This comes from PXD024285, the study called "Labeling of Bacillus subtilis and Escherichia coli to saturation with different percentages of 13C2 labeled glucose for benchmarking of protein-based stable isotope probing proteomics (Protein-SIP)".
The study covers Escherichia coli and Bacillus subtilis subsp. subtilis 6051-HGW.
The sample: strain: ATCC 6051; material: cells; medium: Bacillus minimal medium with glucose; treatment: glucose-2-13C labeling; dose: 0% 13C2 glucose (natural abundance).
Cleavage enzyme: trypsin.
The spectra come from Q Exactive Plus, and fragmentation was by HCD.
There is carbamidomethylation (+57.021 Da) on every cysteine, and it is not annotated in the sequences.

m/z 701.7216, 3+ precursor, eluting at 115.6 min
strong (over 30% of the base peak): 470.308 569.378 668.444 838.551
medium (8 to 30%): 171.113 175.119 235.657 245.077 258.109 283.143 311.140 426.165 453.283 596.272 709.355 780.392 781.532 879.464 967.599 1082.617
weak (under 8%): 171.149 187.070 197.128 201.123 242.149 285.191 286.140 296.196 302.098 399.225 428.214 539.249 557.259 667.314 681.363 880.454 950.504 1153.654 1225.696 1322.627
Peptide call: FYDIGIAVAADEGLVVPVVR [99%]
Modifications: none | Chemical formula: C98H155N23O28 | Monoisotopic mass: 2102.1412 Da | Precursor mass error: +0.8 ppm | Explained intensity: 95% | Bonds covered: 16 of 19 | Residues the ladder does not order: F1-Y2, P17-V19
Ions assigned: int IG (171.113); y1 (175.119); int AD (187.070); int VP (197.128); y4²⁺ (235.657); int GIA (242.149); int DE (245.077); int AAD (258.109); a2 (283.143); y5²⁺ (285.191); int DIG (286.140); int VVP (296.196); int DEG (302.098); b2 (311.140); int DIGI (399.225); b3 (426.165); y4-NH3 (453.283); y4 (470.308); b4 (539.249); y5 (569.378); b5 (596.272); y6 (668.444); a6 (681.363); b6 (709.355); b7 (780.392); y7 (781.532); y8 (838.551); b8 (879.464); b9 (950.504); y9 (967.599); y10 (1082.617); y11 (1153.654); b13 (1322.627)